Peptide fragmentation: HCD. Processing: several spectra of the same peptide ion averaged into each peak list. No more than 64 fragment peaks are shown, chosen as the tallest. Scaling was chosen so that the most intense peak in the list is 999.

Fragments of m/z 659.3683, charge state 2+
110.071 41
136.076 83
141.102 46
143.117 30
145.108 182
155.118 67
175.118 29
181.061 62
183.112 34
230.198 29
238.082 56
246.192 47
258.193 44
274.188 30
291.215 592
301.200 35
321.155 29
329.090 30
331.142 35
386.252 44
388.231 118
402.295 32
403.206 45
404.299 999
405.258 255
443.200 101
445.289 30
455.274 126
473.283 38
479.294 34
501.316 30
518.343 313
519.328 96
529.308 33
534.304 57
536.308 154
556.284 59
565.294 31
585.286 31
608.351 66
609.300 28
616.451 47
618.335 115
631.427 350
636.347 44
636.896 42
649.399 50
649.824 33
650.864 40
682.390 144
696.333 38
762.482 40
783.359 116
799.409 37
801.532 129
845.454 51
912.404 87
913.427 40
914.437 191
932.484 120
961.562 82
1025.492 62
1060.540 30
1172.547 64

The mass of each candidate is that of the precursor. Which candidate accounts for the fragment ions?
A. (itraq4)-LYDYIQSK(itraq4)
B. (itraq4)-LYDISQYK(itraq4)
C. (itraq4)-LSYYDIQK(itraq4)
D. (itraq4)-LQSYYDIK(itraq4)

Select D ((itraq4)-LQSYYDIK(itraq4)). Match counts for b and y ions: 3 for A, 3 for B, 3 for C and 13 for D.

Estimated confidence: 99%
Fragment matches: 291.215 [y(1)]; 404.299 [y(2)]; 519.328 [y(3)]; 682.390 [y(4)]; 845.454 [y(5)]; 932.484 [y(6)]; 1060.540 [y(7)]; 258.193 [b(1)]; 386.252 [b(2)]; 473.283 [b(3)]; 636.347 [b(4)]; 799.409 [b(5)]; 914.437 [b(6)]; 274.188 [y(1)-NH3]; 501.316 [y(3)-H2O]; 455.274 [b(3)-H2O]; 618.335 [b(4)-H2O]; 230.198 [a(1)]; 445.289 [a(3)]; 608.351 [a(4)]; 136.076 [immonium Y]; 145.108 [intact tag]